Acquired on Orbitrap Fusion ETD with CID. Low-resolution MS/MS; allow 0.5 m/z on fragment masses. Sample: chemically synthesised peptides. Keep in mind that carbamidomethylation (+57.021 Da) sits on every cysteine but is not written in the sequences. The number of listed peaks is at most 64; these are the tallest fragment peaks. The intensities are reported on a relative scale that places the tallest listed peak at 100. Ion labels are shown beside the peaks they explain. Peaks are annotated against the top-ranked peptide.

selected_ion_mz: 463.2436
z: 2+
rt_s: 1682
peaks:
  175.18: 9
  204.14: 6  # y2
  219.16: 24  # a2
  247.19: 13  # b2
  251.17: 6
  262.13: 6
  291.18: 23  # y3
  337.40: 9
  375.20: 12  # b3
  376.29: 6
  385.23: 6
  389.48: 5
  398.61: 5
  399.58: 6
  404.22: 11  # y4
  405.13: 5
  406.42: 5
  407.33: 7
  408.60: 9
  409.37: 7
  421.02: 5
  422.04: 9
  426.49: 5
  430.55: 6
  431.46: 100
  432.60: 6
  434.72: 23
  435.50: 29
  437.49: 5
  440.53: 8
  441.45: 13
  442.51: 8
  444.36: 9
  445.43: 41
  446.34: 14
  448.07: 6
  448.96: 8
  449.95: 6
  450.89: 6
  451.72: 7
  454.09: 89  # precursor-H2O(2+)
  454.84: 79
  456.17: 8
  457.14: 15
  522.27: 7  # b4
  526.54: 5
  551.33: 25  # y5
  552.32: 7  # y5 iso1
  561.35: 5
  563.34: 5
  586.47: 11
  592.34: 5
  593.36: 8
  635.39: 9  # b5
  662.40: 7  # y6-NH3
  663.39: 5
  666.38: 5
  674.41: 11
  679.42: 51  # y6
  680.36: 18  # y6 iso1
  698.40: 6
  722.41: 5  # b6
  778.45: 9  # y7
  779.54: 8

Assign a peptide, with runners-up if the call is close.
M(ox)VQFLSGK
Est. probability: 99%
Alternative assignments: nothing close

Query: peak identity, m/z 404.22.
The peak at m/z 404.22 comes from y4, that is, the last 4 residues (LSGK), charge 1+.

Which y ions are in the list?
y2, y3, y4, y5, y6 and y7.

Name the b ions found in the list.
b2, b3, b4, b5 and b6.